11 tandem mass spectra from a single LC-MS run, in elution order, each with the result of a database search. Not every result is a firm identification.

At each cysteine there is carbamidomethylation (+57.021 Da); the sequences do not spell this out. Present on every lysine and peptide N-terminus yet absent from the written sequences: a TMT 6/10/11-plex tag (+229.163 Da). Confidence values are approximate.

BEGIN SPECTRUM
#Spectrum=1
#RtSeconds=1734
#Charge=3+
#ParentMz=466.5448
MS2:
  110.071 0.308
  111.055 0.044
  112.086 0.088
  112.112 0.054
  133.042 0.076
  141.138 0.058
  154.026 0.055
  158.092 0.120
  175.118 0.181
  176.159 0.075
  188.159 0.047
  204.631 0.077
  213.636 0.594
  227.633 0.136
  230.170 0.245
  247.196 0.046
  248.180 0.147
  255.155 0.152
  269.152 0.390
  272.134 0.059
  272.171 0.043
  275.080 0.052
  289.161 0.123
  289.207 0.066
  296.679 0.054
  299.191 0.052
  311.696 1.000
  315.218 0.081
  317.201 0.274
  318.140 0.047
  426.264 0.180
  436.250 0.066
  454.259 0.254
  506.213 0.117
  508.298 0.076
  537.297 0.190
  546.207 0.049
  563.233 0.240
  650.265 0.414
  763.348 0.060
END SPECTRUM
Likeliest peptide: SHT(ph)LSGGCGGR
P(correct): 99%
Fragment matches: 175.118: y1; 289.161: y3; 506.213: y5; 563.233: y6; 650.265: y7; 763.348: y8; 317.201: b1; 454.259: b2; 227.633: b2²⁺; 318.140: b3²⁺; 158.092: y1-NH3; 272.134: y3-NH3; 546.207: y6-NH3; 436.250: b2-H2O; 537.297: b3-H3PO4; 269.152: b3-H3PO4²⁺; 289.207: a1; 426.264: a2; 275.080: int GGC; 110.071: immonium H; 112.086: immonium R-NH3; 133.042: immonium C(cam); 230.170: tag ion

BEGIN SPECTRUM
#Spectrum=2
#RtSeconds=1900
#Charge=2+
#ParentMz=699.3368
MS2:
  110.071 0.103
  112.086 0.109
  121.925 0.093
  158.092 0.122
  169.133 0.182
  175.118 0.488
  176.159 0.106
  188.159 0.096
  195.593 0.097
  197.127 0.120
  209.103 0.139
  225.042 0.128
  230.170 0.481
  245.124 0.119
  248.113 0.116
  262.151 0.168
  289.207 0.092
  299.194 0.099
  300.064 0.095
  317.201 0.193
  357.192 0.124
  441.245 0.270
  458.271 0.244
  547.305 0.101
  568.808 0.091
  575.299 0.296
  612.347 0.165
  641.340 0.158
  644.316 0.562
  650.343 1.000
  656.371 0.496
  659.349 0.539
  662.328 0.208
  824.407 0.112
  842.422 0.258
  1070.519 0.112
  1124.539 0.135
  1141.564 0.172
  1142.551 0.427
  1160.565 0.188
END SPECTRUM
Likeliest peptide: SSGNS(ph)PTPVSR
P(correct): 90%
Runners-up: SSGNSPT(ph)PVSR [5%]
Fragment matches, taking the likeliest candidate: 175.118: y1; 262.151: y2; 458.271: y4; 656.371: y6; 317.201: b1; 575.299: b4; 158.092: y1-NH3; 245.124: y2-NH3; 441.245: y4-NH3; 644.316: b5-H3PO4; 842.422: b7-H3PO4; 289.207: a1; 547.305: a4; 650.343: precursor-H3PO4²⁺; 169.133: int PV-CO; 197.127: int PV; 112.086: immonium R-NH3; 230.170: tag ion

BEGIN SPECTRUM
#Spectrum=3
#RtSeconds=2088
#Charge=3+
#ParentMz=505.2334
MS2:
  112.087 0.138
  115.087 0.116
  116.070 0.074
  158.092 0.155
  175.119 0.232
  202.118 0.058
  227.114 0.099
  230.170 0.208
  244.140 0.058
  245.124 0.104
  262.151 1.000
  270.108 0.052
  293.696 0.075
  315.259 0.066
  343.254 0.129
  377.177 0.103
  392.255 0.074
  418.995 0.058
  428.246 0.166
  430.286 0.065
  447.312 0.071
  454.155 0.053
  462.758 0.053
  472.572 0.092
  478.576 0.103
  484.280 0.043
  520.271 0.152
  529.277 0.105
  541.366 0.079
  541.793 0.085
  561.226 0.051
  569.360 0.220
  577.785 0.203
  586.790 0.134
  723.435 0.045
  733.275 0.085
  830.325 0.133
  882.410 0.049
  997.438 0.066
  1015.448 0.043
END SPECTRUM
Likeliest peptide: ISRPGDS(ph)DDSR
P(correct): 99%
Fragment matches: 175.119: y1; 262.151: y2; 377.177: y3; 343.254: b1; 430.286: b2; 293.696: b3²⁺; 428.246: b6²⁺; 158.092: y1-NH3; 244.140: y2-H2O; 245.124: y2-NH3; 561.226: y5-H3PO4; 733.275: y7-H3PO4; 830.325: y8-H3PO4; 569.360: b3-NH3; 723.435: b5-NH3; 462.758: b7-H3PO4²⁺; 520.271: b8-H3PO4²⁺; 577.785: b9-H3PO4²⁺; 315.259: a1; 472.572: precursor-H3PO4³⁺; 270.108: int PGD; 112.087: immonium R-NH3; 230.170: tag ion

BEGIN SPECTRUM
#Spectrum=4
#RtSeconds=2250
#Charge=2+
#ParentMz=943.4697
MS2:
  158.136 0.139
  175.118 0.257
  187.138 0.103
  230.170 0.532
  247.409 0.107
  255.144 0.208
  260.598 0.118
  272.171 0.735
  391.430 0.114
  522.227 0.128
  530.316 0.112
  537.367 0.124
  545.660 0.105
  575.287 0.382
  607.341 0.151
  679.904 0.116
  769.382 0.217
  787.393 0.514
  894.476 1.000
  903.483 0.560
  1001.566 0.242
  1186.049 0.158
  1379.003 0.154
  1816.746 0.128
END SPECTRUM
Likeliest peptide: ETDKS(ph)PTSTEPR
P(correct): 90%
Fragment matches: 175.118: y1; 272.171: y2; 787.393: y7; 575.287: b3; 255.144: y2-NH3; 769.382: y7-H2O; 607.341: y9-H3PO4²⁺; 1001.566: b5-H3PO4; 894.476: precursor-H3PO4²⁺; 230.170: tag ion

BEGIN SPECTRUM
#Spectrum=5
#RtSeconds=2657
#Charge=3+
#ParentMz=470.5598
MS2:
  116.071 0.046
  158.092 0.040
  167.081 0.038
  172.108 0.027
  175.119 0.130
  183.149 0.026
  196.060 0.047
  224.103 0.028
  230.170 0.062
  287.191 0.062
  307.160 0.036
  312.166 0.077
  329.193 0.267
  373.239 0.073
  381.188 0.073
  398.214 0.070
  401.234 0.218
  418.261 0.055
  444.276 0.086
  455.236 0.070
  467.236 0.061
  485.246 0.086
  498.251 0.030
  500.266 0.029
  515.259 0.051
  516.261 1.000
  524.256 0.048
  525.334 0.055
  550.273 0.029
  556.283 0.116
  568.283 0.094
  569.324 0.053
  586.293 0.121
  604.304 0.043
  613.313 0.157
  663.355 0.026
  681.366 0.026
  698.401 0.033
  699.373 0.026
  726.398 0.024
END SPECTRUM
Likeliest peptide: GNDPLTSS(ph)PGR
P(correct): 95%
Fragment matches: 175.119: y1; 329.193: y3; 287.191: b1; 401.234: b2; 516.261: b3; 613.313: b4; 726.398: b5; 158.092: y1-NH3; 312.166: y3-NH3; 398.214: y4-H3PO4; 485.246: y5-H3PO4; 586.293: y6-H3PO4; 699.373: y7-H3PO4; 498.251: b3-H2O; 373.239: a2; 698.401: a5; 230.170: tag ion

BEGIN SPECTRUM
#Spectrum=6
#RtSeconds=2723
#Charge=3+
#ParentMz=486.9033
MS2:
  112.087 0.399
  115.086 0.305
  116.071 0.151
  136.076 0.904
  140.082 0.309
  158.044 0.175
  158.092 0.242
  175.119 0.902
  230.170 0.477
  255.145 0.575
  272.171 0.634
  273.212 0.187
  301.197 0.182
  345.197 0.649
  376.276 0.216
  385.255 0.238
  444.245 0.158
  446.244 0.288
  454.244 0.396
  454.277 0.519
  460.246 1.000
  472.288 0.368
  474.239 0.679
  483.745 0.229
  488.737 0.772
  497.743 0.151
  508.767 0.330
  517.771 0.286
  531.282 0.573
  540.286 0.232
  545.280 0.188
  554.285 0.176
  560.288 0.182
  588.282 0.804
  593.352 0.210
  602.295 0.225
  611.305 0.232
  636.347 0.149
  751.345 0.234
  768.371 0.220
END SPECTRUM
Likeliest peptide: DENYRS(ph)LPR
P(correct): 99%
Fragment matches: 175.119: y1; 272.171: y2; 385.255: y3; 345.197: b1; 474.239: b2; 588.282: b3; 751.345: b4; 158.092: y1-NH3; 255.145: y2-NH3; 454.277: y4-H3PO4; 444.245: y7-H3PO4²⁺; 508.767: y8-H3PO4²⁺; 488.737: b6-H3PO4²⁺; 545.280: b7-H3PO4²⁺; 446.244: a2; 560.288: a3; 454.244: precursor-H3PO4³⁺; 112.087: immonium R-NH3; 136.076: immonium Y; 230.170: tag ion

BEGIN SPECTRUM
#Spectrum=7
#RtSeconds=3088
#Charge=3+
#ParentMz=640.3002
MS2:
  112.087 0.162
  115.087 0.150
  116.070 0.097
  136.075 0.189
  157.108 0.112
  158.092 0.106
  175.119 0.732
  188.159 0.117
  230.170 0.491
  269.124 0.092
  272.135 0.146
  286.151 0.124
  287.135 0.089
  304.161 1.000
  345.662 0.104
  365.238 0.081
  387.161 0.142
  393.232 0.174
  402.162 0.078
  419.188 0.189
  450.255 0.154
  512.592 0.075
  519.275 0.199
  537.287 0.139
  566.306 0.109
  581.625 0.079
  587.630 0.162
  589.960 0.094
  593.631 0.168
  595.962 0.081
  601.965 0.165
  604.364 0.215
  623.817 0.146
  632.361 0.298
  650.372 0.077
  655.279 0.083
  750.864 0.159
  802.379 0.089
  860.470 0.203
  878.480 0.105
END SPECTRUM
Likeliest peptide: YGS(ph)IIDRDDRDER
P(correct): 98%
Fragment matches: 175.119: y1; 304.161: y2; 419.188: y3; 345.662: y5²⁺; 393.232: b1; 450.255: b2; 157.108: y1-H2O; 158.092: y1-NH3; 286.151: y2-H2O; 287.135: y2-NH3; 402.162: y3-NH3; 519.275: b3-H3PO4; 632.361: b4-H3PO4; 860.470: b6-H3PO4; 566.306: b8-H3PO4²⁺; 623.817: b9-H3PO4²⁺; 365.238: a1; 272.135: int DR; 387.161: int DRD; 112.087: immonium R-NH3; 136.075: immonium Y; 230.170: tag ion

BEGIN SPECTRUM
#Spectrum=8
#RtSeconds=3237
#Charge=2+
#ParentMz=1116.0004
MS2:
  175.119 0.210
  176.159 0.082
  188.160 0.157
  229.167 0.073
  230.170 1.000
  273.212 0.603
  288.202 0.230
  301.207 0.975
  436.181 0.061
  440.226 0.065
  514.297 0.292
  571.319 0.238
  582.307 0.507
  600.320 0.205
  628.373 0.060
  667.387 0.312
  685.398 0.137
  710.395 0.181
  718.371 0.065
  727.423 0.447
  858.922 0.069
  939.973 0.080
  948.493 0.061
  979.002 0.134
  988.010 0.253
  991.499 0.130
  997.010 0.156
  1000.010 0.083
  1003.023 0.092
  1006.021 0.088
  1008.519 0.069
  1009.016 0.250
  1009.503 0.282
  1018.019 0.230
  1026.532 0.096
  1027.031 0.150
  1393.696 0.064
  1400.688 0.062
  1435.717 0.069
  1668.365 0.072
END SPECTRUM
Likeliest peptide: APSDS(ph)SLGT(ph)PSDGRPELR
P(correct): 55%
Runners-up: APSDSS(ph)LGT(ph)PSDGRPELR [20%]; APSDS(ph)S(ph)LGTPSDGRPELR [10%]; APS(ph)DSSLGT(ph)PSDGRPELR [5%]
Fragment matches, taking the likeliest candidate: 175.119: y1; 288.202: y2; 514.297: y4; 727.423: y6; 1026.532: y9; 301.207: b1; 600.320: b4; 710.395: y6-NH3; 1008.519: y9-H2O; 1009.503: y9-NH3; 582.307: b4-H2O; 273.212: a1; 440.226: int GRPE; 230.170: tag ion

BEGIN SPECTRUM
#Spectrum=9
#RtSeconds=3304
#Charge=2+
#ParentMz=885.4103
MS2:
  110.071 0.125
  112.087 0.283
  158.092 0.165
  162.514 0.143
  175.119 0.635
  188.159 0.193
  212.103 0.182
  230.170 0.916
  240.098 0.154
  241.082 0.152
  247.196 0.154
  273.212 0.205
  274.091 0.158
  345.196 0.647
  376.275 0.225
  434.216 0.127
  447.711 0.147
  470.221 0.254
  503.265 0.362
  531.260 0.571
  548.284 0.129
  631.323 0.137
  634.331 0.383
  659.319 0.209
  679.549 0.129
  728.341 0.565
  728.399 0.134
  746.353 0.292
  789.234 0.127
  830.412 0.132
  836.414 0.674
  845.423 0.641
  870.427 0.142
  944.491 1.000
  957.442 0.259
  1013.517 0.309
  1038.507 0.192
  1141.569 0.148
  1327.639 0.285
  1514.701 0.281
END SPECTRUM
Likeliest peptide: DGEQS(ph)PNVSLMQR
P(correct): 99%
Fragment matches: 175.119: y1; 434.216: y3; 634.331: y5; 944.491: y8; 345.196: b1; 531.260: b3; 659.319: b4; 158.092: y1-NH3; 830.412: y7-NH3; 1013.517: y9-H3PO4; 1141.569: y10-H3PO4; 1327.639: y12-H3PO4; 728.341: b5-H3PO4; 1038.507: b8-H3PO4; 503.265: a3; 631.323: a4; 836.414: precursor-H3PO4²⁺; 212.103: int PN; 112.087: immonium R-NH3; 230.170: tag ion

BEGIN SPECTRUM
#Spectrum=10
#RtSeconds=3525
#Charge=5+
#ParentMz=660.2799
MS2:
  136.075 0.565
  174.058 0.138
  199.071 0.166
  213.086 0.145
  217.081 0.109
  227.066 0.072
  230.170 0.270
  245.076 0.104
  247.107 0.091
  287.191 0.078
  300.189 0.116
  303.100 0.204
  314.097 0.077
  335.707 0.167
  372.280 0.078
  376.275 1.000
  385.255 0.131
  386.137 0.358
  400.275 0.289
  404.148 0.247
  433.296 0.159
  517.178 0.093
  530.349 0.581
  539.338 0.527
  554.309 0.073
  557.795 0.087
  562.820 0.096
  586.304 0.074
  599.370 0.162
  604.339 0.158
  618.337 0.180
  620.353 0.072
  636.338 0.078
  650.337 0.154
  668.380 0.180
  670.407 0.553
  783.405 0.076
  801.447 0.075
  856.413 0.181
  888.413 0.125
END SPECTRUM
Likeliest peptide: GLM(ox)AGGRPEGQYS(ph)EDEDT(ph)DTDEYK
P(correct): 45%
Runners-up: GLM(ox)AGGRPEGQYS(ph)EDEDTDT(ph)DEYK [35%]
Fragment matches, taking the likeliest candidate: 376.275: y1; 539.338: y2; 668.380: y3; 783.405: y4; 287.191: b1; 400.275: b2; 557.795: b9²⁺; 586.304: b10²⁺; 650.337: b11²⁺; 888.413: b15-H3PO4²⁺; 372.280: a2; 199.071: int DT-H2O; 217.081: int DT; 227.066: int ED-H2O; 245.076: int ED; 136.075: immonium Y; 230.170: tag ion

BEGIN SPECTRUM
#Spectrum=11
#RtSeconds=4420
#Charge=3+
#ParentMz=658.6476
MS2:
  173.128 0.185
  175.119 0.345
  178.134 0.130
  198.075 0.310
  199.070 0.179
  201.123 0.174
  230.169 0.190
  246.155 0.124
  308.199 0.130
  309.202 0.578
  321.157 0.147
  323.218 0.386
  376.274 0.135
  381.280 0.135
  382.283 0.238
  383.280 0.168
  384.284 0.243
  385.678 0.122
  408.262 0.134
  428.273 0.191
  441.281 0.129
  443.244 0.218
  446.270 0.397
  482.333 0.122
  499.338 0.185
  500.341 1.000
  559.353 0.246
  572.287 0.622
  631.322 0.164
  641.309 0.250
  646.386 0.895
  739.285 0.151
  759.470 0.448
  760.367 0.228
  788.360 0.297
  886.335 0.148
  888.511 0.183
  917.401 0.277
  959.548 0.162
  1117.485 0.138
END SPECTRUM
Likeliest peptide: SGS(ph)ESEEAELSLSLAR
P(correct): 70%
Runners-up: S(ph)GSESEEAELSLSLAR [25%]
Fragment matches, taking the likeliest candidate: 175.119: y1; 246.155: y2; 446.270: y4; 559.353: y5; 646.386: y6; 759.470: y7; 888.511: y8; 959.548: y9; 886.335: b6; 443.244: b3-H3PO4; 572.287: b4-H3PO4; 739.285: b5-H2O; 788.360: b6-H3PO4; 917.401: b7-H3PO4; 1117.485: b9-H3PO4; 173.128: int LS-CO; 201.123: int LS; 230.169: tag ion

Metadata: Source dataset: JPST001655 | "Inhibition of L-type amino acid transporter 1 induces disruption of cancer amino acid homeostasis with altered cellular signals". The biological source of the sample is Homo sapiens. Sample details: material: biliary tract cancer cells; strain: KKU-100; time: 30 min; extract: Fe(III)-IMAC phosphopeptide enrichment. Enzymatic digestion was performed using trypsin. Recorded on Q Exactive.